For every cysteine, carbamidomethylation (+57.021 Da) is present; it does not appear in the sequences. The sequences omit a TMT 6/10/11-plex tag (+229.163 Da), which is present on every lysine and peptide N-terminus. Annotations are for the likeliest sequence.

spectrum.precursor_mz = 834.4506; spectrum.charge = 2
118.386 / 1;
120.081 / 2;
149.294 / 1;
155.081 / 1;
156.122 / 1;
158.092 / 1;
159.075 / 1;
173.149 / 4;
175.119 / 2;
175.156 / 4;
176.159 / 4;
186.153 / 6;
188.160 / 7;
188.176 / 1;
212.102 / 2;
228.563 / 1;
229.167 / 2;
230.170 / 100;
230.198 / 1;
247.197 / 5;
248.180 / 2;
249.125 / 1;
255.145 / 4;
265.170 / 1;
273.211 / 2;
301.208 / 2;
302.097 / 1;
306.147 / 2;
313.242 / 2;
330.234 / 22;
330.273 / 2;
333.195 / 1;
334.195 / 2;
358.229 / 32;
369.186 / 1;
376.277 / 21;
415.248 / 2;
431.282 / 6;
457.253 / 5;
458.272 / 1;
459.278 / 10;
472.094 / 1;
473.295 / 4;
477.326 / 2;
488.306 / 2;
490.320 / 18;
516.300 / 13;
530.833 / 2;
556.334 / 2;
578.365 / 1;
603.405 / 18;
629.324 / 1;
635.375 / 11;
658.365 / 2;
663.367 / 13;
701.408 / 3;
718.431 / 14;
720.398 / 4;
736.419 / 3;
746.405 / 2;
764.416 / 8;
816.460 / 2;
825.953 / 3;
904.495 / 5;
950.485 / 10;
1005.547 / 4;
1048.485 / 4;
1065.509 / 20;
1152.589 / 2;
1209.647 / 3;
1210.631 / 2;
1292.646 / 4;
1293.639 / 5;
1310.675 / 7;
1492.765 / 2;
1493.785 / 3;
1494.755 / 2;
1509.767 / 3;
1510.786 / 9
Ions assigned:
376.277 → y1 +K
490.320 → y2 +N
603.405 → y3 +I
718.431 → y4 +D
904.495 → y6 +AD
1005.547 → y7 +T
1310.675 → y10 +TGF
358.229 → b1 +Q
459.278 → b2 +T
516.300 → b3 +G
663.367 → b4 +F
764.416 → b5 +T
950.485 → b7 +AD
1065.509 → b8 +D
1292.646 → b10 +IN
473.295 → y2-NH3
701.408 → y4-NH3
746.405 → b5-H2O
1048.485 → b8-NH3
330.234 → a1
431.282 → a2
488.306 → a3
635.375 → a4
736.419 → a5
159.075 → int. TG
249.125 → int. FT
302.097 → int. ADD
306.147 → int. TGF
120.081 → imm(F)
230.170 → whole tag
1293.639 → b10 iso1
Match: QTGFTADDINK
Confidence: 99%
Formula: C67[13C]8H120N16[15N]2O24 | Precursor error: -3.9 ppm | Bonds covered: 9 of 10 | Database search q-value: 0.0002 | Protein match: Heat shock 70 kDa protein 14 (Hspa14, Q99M31) | Species: Mus musculus | Neutral mass: 1666.887 Da | Stretches of unproven order: A6-D7

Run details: Organisms in this study: Homo sapiens and Mus musculus. Experimental condition: method: TMT isobaric labelling, high pH reversed-phase fractionation, nanoLC-MS/MS DDA; fraction: fraction 10. Proteolytic enzyme: trypsin. Fragmentation | HCD.